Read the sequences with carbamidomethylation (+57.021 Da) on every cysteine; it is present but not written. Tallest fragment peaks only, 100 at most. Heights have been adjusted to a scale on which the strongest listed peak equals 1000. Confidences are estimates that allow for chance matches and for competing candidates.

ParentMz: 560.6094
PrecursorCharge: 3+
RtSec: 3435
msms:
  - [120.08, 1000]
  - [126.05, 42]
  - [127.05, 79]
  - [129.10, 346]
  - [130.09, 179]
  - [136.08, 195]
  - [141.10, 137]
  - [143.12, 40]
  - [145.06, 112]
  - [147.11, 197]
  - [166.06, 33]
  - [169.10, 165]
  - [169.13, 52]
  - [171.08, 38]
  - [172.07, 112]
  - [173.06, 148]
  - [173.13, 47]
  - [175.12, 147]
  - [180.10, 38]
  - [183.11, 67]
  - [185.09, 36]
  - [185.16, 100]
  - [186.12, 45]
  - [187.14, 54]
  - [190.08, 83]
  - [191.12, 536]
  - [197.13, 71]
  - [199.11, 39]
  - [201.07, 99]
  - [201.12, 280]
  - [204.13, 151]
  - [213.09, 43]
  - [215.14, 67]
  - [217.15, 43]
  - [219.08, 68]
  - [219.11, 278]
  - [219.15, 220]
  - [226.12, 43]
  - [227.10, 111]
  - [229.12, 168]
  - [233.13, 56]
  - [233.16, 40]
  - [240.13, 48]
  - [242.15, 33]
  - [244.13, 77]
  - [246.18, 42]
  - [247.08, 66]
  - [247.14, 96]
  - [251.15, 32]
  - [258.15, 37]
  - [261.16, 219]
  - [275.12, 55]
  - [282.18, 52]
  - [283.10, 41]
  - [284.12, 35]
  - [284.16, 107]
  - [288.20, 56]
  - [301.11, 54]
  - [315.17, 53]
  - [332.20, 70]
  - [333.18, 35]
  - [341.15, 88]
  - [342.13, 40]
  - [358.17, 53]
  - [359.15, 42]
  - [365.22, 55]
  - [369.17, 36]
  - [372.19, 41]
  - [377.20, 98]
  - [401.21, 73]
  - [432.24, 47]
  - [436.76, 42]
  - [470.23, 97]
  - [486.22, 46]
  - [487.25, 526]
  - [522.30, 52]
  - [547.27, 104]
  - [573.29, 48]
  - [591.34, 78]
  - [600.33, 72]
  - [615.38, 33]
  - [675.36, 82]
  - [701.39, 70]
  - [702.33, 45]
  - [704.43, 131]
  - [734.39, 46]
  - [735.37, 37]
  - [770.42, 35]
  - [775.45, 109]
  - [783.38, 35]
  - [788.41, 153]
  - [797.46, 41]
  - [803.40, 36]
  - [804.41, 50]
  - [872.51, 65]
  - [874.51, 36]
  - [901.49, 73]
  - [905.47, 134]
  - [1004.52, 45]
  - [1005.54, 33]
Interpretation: DGQFVEVTEKDVEGK
Match confidence: 99%
Elemental formula: C72H114N18O28
Precursor mass error: +0.8 ppm
Explained intensity: 28%
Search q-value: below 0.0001
Organism: Proteus mirabilis
Precursor neutral mass: 1678.806 Da
Residues whose order the peaks leave open: D1-G2, F4-E6
Annotated peaks: F immonium at 120.08; y1-H2O at 129.10; y1-NH3 at 130.09; a2 at 145.06; y1 at 147.11; b2 at 173.06; y2-H2O at 186.12; y2 at 204.13; b3-H2O at 283.10; b3 at 301.11; y3-H2O at 315.17; y3 at 333.18; y4 at 432.24; y5 at 547.27; y6 at 675.36; y7 at 804.41; y8 at 905.47; y9 at 1004.52

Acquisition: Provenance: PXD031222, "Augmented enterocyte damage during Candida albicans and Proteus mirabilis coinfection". Species in the dataset: Candida albicans and Proteus mirabilis HI4320. The sample: strain: HI4320; medium: KBM cell culture medium; treatment: none (unconditioned medium); time: 5 h. The digest was prepared with trypsin. Instrument used: Q Exactive HF.